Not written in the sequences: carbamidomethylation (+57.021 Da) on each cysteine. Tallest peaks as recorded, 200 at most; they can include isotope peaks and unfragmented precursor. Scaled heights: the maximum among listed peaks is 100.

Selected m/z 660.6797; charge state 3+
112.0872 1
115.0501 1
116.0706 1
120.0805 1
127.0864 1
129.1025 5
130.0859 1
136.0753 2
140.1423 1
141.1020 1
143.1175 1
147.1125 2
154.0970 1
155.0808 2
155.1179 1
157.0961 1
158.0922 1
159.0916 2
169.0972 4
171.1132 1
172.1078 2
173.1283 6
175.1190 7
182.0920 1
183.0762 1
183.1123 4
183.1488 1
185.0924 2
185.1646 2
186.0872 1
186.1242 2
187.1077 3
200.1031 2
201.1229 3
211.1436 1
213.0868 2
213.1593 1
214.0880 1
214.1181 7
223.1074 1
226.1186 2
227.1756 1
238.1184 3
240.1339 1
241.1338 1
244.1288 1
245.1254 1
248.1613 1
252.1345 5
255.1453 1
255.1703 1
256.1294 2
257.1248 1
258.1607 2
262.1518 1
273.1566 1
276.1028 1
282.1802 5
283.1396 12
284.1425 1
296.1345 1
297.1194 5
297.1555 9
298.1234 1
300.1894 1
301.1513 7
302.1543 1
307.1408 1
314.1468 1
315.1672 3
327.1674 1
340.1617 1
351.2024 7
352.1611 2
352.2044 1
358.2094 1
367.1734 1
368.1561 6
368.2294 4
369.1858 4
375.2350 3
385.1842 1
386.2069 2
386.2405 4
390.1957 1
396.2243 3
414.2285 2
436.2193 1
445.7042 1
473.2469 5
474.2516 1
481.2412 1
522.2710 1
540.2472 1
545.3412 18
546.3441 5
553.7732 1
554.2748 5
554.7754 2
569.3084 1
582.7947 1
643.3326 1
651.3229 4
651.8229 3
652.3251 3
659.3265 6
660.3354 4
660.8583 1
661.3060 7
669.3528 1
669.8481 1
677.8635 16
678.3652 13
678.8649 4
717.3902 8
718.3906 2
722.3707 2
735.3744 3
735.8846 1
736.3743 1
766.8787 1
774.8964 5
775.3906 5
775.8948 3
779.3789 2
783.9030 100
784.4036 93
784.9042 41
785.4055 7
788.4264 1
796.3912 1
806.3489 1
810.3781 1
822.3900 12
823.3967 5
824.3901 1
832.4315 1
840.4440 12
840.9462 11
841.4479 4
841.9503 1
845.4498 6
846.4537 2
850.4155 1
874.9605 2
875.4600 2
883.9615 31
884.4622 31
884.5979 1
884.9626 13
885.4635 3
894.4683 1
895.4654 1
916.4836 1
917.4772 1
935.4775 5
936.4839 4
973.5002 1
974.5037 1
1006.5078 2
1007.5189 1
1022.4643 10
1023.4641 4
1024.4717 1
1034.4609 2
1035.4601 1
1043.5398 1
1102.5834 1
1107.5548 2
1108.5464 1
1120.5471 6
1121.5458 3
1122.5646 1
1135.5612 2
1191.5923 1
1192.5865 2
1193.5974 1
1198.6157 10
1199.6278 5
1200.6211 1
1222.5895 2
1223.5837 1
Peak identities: y1 = 175.1190; y2 = 262.1518; y3 = 375.2350; y5 = 545.3412; y7 = 717.3902; y8 = 788.4264; y9 = 845.4498; y10 = 916.4836; y11 = 973.5002; y14 = 1198.6157; y15^2+ = 677.8635; y16^2+ = 735.3744; y17^2+ = 783.9030; y18^2+ = 840.4440; y19^2+ = 883.9615; b2 = 115.0501; b3 = 214.1181; b4 = 301.1513; y1-NH3 = 158.0922; y2-NH3 = 245.1254; y3-NH3 = 358.2094; y8-NH3^2+ = 386.2069; y15-NH3^2+ = 669.3528; y17-H2O^2+ = 774.8964; y17-NH3^2+ = 775.3906; y19-H2O^2+ = 874.9605; b4-H2O = 283.1396; b5-H2O = 396.2243; a3 = 186.1242; a4 = 273.1566; int(PG-CO) = 127.0864; int(GV-CO) = 129.1025; int(GI-CO) = 143.1175; int(PG) = 155.0808; int(GV) = 157.0961; int(VS-H2O) = 169.0972; int(GI) = 171.1132; int(SL-CO) = 173.1283; int(SL-H2O) = 183.1123; int(LP-CO) = 183.1488; int(PD-CO) = 185.0924; int(GAG) = 186.0872; int(VS) = 187.1077; int(AGA) = 200.1031; int(SL) = 201.1229; int(LP) = 211.1436; int(PD) = 213.0868; int(PGA) = 226.1186; int(IL) = 227.1756; int(GVS) = 244.1288; int(GAGA) = 257.1248; int(VSL-H2O) = 282.1802; int(VSL) = 300.1894; int(PDR) = 369.1858; imm. R-NH3 = 112.0872; int(PD) M+1 = 214.0880; b4-H2O M+1 = 284.1425; b4 M+1 = 302.1543; y5 M+1 = 546.3441; y15^2+ M+1 = 678.3652; y15^2+ M+2 = 678.8649; y7 M+1 = 718.3906; y17-NH3^2+ M+1 = 775.8948; y17^2+ M+1 = 784.4036; y17^2+ M+2 = 784.9042; y17^2+ M+3 = 785.4055; y18^2+ M+1 = 840.9462; y18^2+ M+2 = 841.4479; y18^2+ M+3 = 841.9503; y9 M+1 = 846.4537; y19-H2O^2+ M+1 = 875.4600; y19^2+ M+1 = 884.4622; y19^2+ M+2 = 884.9626; y19^2+ M+3 = 885.4635; y11 M+1 = 974.5037; y14 M+1 = 1199.6278; y14 M+2 = 1200.6211
Call: GGVSLPDRPGAGAGAGDGILSR
Confidence in the match: 99%
Chemical formula: C82H138N28O29; Calculated monoisotopic mass: 1979.0185 Da; Precursor mass error: -0.6 ppm; Explained intensity: 72%; Bond coverage: 16 of 21; Observed mass: 1979.017 Da; Order taken from the database: P9-A11, G16-D17, G18-I19

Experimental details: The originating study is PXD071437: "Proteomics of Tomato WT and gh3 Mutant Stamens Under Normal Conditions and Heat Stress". Sample organism: Solanum lycopersicum. Sample details: strain: Micro-Tom; material: stamens from 10 mm floral buds. The proteins had been digested by trypsin. Instrument of acquisition: Q Exactive.